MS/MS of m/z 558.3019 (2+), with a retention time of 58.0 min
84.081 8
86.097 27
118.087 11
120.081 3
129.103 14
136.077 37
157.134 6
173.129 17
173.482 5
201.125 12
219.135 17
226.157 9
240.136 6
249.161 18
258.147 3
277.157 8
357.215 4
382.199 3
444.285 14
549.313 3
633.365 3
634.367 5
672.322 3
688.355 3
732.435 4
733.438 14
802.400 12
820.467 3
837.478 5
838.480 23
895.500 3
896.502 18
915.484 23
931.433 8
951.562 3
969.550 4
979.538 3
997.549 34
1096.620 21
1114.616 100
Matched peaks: L/I immonium = 86.097, y8 = 915.484, a2 = 173.129, y2 = 219.135, y4 = 444.285, y7 = 802.400, b2 = 201.125, K-NH3 immonium = 84.081, y6 = 688.355, b6 = 672.322
Best match: SLLNEDPKSL (prob. 0.99)
Modifications: none | Calculated mass: 1114.5870 Da | Precursor mass error: +2.0 ppm | Share of listed intensity explained: 26% | Protein match: HEAT repeat-containing protein 1 (HEATR1, Q9H583) | Residues: 1073-1082 | Taxon: Homo sapiens | Order not shown by the fragments: S1-L2, E5-D6, P7-K8, S9-L10
Probable co-eluting peptide: YIEKVVYTV/2 at m/z 557.31, with y1 = 118.087, b2 = 277.157, y3 = 382.199, b5 = 633.365, b6 = 732.435, y7 = 837.478, b7 = 895.500

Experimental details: The sample was sourced from Homo sapiens. Recorded for this sample: run type: fraction series; strain: SK-N-MC expressing HLA-A*02:01; material: cells; health: Ewing sarcoma; treatment: untreated; extract: HLA class I peptides (bb7.2 immunoprecipitation); fraction: 9. Data were acquired on peptides that had not been treated with a protease. Note that the instrument was Orbitrap Fusion.